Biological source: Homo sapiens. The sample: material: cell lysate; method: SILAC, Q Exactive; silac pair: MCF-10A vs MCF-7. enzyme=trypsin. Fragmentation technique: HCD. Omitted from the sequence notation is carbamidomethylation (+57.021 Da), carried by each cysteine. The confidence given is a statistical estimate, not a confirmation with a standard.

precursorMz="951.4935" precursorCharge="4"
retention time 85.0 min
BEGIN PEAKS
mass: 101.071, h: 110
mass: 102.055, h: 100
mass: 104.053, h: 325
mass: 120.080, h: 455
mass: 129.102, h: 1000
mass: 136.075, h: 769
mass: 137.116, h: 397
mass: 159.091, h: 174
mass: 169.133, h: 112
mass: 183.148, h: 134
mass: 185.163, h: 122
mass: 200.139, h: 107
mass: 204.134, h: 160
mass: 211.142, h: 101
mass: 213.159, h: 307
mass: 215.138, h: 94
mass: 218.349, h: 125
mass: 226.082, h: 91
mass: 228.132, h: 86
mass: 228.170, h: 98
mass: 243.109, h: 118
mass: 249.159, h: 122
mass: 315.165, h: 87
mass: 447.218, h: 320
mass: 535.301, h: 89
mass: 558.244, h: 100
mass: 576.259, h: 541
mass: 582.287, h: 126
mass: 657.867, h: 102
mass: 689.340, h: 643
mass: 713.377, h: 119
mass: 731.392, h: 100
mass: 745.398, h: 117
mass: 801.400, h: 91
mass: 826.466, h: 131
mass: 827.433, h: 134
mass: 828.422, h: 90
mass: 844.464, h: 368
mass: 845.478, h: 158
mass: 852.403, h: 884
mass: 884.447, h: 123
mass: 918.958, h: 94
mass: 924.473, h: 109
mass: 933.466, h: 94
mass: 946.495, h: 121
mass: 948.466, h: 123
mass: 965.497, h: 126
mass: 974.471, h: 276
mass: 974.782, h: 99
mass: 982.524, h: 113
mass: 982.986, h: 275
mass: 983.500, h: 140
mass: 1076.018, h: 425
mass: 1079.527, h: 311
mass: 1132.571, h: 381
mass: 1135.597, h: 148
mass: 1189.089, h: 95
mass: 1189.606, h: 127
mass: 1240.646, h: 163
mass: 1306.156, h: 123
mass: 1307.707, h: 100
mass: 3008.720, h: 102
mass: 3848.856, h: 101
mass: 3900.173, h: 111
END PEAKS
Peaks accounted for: 204.134 y2 | 447.218 y4 | 576.259 y5 | 689.340 y6 | 852.403 y7 | 965.497 y8 | 1079.527 y9 | 918.958 y15++ | 982.986 y16++ | 1076.018 y17++ | 1132.571 y18++ | 1189.089 y19++ | 228.170 b2 | 731.392 b7 | 844.464 b8 | 1240.646 b21++ | 827.433 b21+++ | 1306.156 b22++ | 129.102 y1-H2O | 315.165 y3-H2O | 558.244 y5-H2O | 948.466 y8-NH3 | 974.471 y16-NH3++ | 211.142 b2-NH3 | 713.377 b7-H2O | 826.466 b8-H2O | 200.139 int(LN-CO) | 228.132 int(LN) | 101.071 immonium Q | 102.055 immonium E | 104.053 immonium M | 136.075 immonium Y | 159.091 immonium W
Likeliest peptide: VKTSTVDLPIEN(deam)QLLWQIDREMLNLYIENEGK (prob. 0.60) / VKTSTVDLPIENQ(deam)LLWQIDREMLNLYIENEGK (prob. 0.35)
The peaks do not settle the modification site.
Protein match: Heat shock 70 kDa protein 4 (HSPA4, P34932) | Protein positions: 572-603 | Taxon: Homo sapiens | Precursor neutral mass: 3801.945 Da